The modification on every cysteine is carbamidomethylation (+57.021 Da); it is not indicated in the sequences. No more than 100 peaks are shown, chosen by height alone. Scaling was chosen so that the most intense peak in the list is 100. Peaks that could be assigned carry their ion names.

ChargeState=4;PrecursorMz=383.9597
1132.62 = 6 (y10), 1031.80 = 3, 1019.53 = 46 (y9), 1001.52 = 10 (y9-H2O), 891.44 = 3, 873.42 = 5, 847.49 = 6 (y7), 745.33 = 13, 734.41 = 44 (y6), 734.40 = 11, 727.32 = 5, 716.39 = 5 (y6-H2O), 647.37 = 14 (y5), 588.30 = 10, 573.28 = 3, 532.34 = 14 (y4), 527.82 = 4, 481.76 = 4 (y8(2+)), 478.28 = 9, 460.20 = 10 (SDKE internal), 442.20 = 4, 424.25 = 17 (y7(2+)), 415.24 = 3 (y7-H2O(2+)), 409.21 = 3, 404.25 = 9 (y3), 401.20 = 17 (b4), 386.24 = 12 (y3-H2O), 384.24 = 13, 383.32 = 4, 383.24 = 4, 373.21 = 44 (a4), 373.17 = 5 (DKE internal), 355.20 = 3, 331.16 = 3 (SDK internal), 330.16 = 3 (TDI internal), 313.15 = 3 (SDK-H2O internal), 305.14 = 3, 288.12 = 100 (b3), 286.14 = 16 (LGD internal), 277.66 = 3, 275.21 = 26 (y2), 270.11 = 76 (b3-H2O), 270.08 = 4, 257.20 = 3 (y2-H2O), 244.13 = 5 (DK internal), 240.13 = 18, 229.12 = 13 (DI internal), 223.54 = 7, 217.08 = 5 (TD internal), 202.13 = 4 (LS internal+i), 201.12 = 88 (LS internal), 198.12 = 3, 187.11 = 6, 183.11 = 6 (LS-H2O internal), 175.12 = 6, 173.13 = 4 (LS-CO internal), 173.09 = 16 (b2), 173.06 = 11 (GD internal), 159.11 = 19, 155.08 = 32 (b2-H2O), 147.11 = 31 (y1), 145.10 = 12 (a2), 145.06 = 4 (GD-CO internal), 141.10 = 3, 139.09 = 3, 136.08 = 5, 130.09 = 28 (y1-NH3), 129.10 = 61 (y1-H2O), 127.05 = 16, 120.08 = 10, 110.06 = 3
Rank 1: ATDILGDLSDKEKK (prob. 0.99)
Mods: none | Error: +0.2 ppm | Share of listed intensity explained: 80% | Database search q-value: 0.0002 | Measured neutral mass: 1531.810 Da | Residues whose order the peaks leave open: A1-T2

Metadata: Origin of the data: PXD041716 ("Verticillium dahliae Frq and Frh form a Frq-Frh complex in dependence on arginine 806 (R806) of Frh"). The sample material stems from Verticillium dahliae JR2. Experimental condition: strain: JR2; material: mycelium; medium: simulated xylem medium; time: 2 days; extract: GFP pull-down eluate. Digestion: trypsin. Instrument | Q Exactive HF. The software merged each recognised isotope cluster into one peak at charge 1.